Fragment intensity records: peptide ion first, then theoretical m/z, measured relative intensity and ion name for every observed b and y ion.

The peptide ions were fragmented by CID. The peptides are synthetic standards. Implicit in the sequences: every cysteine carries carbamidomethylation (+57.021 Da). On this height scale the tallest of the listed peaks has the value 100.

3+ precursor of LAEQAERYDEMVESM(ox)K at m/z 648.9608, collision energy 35
185.128 2 b(2)
294.148 2 y(2)
305.149 2 y(5)(2+)
314.171 4 b(3)
370.669 3 y(6)(2+)
381.180 12 y(3)
399.709 5 b(7)(2+)
435.191 3 y(7)(2+)
442.230 7 b(4)
481.241 3 b(8)(2+)
510.223 39 y(4)
513.267 7 b(5)
538.754 24 b(9)(2+)
574.236 4 y(9)(2+)
603.275 46 b(10)(2+)
609.291 40 y(5)
642.309 4 b(6)
668.796 30 b(11)(2+)
716.808 28 y(11)(2+)
718.330 21 b(12)(2+)
740.332 23 y(6)
752.326 35 y(12)(2+)
782.851 13 b(13)(2+)
798.410 5 b(7)
816.356 39 y(13)(2+)
826.367 4 b(14)(2+)
869.374 13 y(7)
880.877 100 y(14)(2+)
899.885 4 b(15)(2+)
916.396 30 y(15)(2+)
961.474 2 b(8)
984.401 5 y(8)
1076.501 4 b(9)
1147.465 3 y(9)
1205.543 8 b(10)
1303.566 1 y(10)
1336.584 2 b(11)
1435.652 1 b(12)

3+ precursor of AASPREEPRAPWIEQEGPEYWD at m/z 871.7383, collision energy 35
320.124 12 y(2)
327.166 1 b(4)
371.180 1 b(7)(2+)
483.187 7 y(3)
483.267 7 b(5)
497.757 8 b(9)(2+)
533.275 8 b(10)(2+)
612.230 2 y(4)
612.310 2 b(6)
674.841 13 b(12)(2+)
709.283 13 y(5)
731.383 57 b(13)(2+)
741.353 7 b(7)
766.304 56 y(6)
795.905 23 b(14)(2+)
859.934 5 b(15)(2+)
888.405 1 y(14)(2+)
895.347 8 y(7)
924.455 95 b(16)(2+)
936.931 3 y(15)(2+)
994.506 2 b(9)
1001.453 5 y(16)(2+)
1001.492 5 b(18)(2+)
1023.405 11 y(8)
1066.014 100 b(19)(2+)
1144.024 1 y(18)(2+)
1152.448 11 y(9)
1162.596 1 b(11)
1192.551 4 y(19)(2+)
1236.067 1 y(20)(2+)
1240.585 2 b(21)(2+)
1265.532 6 y(10)
1271.585 1 y(21)(2+)
1348.676 1 b(12)
1451.611 1 y(11)
1461.760 1 b(13)
1548.664 1 y(12)
1590.802 1 b(14)
1619.701 1 y(13)

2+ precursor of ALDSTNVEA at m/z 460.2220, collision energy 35
185.128 9 b(2)
219.098 19 y(2)
300.155 9 b(3)
318.166 15 y(3)
387.187 18 b(4)
432.209 42 y(4)
488.235 13 b(5)
533.257 5 y(5)
602.278 21 b(6)
620.289 5 y(6)
701.346 53 b(7)
735.316 15 y(7)
830.389 100 b(8)
848.400 2 y(8)

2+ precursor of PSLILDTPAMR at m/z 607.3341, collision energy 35
175.119 1 y(1)
185.092 3 b(2)
288.152 1 y(5)(2+)
298.176 23 b(3)
306.159 2 y(2)
377.197 1 y(3)
402.208 1 y(7)(2+)
411.260 32 b(4)
474.249 24 y(4)
515.292 2 y(9)(2+)
524.344 26 b(5)
558.808 2 y(10)(2+)
575.297 42 y(5)
639.371 24 b(6)
690.324 72 y(6)
740.419 11 b(7)
803.408 100 y(7)
837.472 1 b(8)
908.509 2 b(9)
916.492 34 y(8)
1029.576 15 y(9)
1039.549 3 b(10)
1116.608 8 y(10)

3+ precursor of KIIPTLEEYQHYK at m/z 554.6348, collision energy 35
178.139 1 b(3)(2+)
224.121 2 y(3)(2+)
242.186 3 b(2)
277.189 1 b(5)(2+)
288.150 1 y(4)(2+)
310.176 13 y(2)
355.270 10 b(3)
369.682 10 y(5)(2+)
398.252 1 b(7)(2+)
434.203 7 y(6)(2+)
447.235 7 y(3)
452.323 1 b(4)
462.774 4 b(8)(2+)
498.725 13 y(7)(2+)
544.305 3 b(9)(2+)
555.267 1 y(8)(2+)
575.294 8 y(4)
605.791 3 y(9)(2+)
608.335 2 b(10)(2+)
654.317 63 y(10)(2+)
666.455 9 b(6)
676.864 16 b(11)(2+)
710.859 96 y(11)(2+)
738.357 15 y(5)
758.396 15 b(12)(2+)
767.401 100 y(12)(2+)
795.497 6 b(7)
867.400 13 y(6)
924.540 5 b(8)
996.442 9 y(7)
1087.603 1 b(9)
1109.526 1 y(8)
1210.574 1 y(9)
1215.662 1 b(10)
1307.627 3 y(10)

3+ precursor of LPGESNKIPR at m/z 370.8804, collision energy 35
136.589 1 y(2)(2+)
193.132 1 y(3)(2+)
357.716 1 y(6)(2+)
363.693 1 b(7)(2+)
385.256 2 y(3)
420.235 1 b(8)(2+)
484.240 1 b(5)
499.275 100 y(9)(2+)
513.351 1 y(4)
598.283 1 b(6)
627.394 1 y(5)
714.426 1 y(6)
726.378 1 b(7)
839.462 1 b(8)
843.468 1 y(7)
900.490 1 y(8)

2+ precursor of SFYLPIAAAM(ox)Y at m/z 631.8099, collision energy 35
182.081 2 y(1)
235.108 3 b(2)
329.117 14 y(2)
398.171 35 b(3)
400.154 28 y(3)
471.191 28 y(4)
511.255 48 b(4)
542.228 35 y(5)
608.308 8 b(5)
655.312 2 y(6)
721.392 24 b(6)
752.365 100 y(7)
792.429 32 b(7)
863.466 35 b(8)
865.449 11 y(8)
934.503 8 b(9)
1028.512 3 y(9)
1081.539 9 b(10)

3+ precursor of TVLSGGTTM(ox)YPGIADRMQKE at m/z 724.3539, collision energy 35
268.131 1 y(4)(2+)
276.155 1 y(2)
314.207 3 b(3)
346.181 1 y(5)(2+)
401.239 2 b(4)
404.214 1 y(3)
439.213 1 y(7)(2+)
458.261 1 b(5)
515.282 1 b(6)
524.266 1 y(9)(2+)
535.254 1 y(4)
572.793 2 y(10)(2+)
616.330 1 b(7)
654.324 3 y(11)(2+)
691.356 3 y(5)
727.842 1 y(12)(2+)
778.366 10 y(13)(2+)
818.904 2 b(16)(2+)
828.890 6 y(14)(2+)
857.400 18 y(15)(2+)
864.413 1 b(9)
877.420 4 y(7)
884.424 2 b(17)(2+)
885.911 41 y(16)(2+)
929.427 58 y(17)(2+)
948.453 3 b(18)(2+)
985.969 100 y(18)(2+)
990.504 1 y(8)
1012.501 4 b(19)(2+)
1027.476 1 b(10)
1035.503 1 y(19)(2+)
1047.525 1 y(9)
1124.529 1 b(11)
1144.578 1 y(10)
1181.551 1 b(12)
1294.635 1 b(13)
1307.641 1 y(11)
1365.672 1 b(14)
1480.699 1 b(15)

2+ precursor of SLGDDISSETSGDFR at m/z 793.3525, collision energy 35
258.145 1 b(3)
322.187 20 y(2)
373.172 5 b(4)
406.183 1 y(7)(2+)
437.214 2 y(3)
449.699 1 y(8)(2+)
488.199 9 b(5)
493.215 1 y(9)(2+)
494.236 9 y(4)
549.757 2 y(10)(2+)
581.268 19 y(5)
601.283 16 b(6)
682.315 27 y(6)
688.315 7 b(7)
693.294 17 y(13)(2+)
749.836 4 y(14)(2+)
775.347 24 b(8)
811.358 12 y(7)
898.390 33 y(8)
904.389 5 b(9)
985.422 100 y(9)
1005.437 5 b(10)
1092.469 3 b(11)
1098.506 16 y(10)
1149.491 1 b(12)
1213.533 9 y(11)
1264.518 13 b(13)
1328.560 2 y(12)
1385.582 10 y(13)
1411.586 2 b(14)

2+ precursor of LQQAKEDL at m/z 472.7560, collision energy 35
242.150 54 b(2)
247.129 5 y(2)
285.174 1 b(5)(2+)
288.155 1 y(5)(2+)
349.695 1 b(6)(2+)
352.185 1 y(6)(2+)
370.208 11 b(3)
376.171 2 y(3)
407.209 43 b(7)(2+)
416.214 14 y(7)(2+)
441.246 11 b(4)
504.266 11 y(4)
569.341 3 b(5)
575.304 29 y(5)
698.383 8 b(6)
703.362 100 y(6)
813.410 13 b(7)
831.421 3 y(7)